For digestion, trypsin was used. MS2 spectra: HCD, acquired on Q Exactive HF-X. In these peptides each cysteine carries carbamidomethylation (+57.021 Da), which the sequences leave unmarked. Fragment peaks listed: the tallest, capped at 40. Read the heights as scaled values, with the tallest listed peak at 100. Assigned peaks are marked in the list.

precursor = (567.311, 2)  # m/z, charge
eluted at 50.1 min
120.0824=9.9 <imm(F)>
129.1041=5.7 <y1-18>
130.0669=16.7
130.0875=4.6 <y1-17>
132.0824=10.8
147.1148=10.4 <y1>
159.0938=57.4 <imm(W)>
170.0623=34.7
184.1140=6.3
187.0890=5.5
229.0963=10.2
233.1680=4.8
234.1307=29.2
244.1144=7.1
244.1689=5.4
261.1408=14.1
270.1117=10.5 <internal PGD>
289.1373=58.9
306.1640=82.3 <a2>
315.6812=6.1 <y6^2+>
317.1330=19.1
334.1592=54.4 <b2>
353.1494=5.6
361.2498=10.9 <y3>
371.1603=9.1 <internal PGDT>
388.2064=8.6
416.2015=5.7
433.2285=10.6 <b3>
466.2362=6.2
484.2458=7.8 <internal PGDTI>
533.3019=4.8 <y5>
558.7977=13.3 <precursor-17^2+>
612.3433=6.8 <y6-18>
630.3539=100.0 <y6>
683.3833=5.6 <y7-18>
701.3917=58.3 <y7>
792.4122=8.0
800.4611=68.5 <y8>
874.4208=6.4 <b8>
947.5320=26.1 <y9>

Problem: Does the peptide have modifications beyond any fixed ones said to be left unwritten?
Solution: No, none.

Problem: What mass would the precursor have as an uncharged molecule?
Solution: (m/z − 1.00728) × 2 = 1132.607 Da.

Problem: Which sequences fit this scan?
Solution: WFVAPGDTIK (confidence 99%)

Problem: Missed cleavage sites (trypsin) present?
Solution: It has none.

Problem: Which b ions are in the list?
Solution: b2, b3 and b8.

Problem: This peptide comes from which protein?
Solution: Dihydrolipoamide acetyltransferase component of pyruvate dehydrogenase complex (RAK27_16750, A0AAW9K7Y3, Carnobacterium maltaromaticum), residues 128 to 137.

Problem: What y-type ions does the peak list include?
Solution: y1, y3, y5, y6, y7, y8 and y9.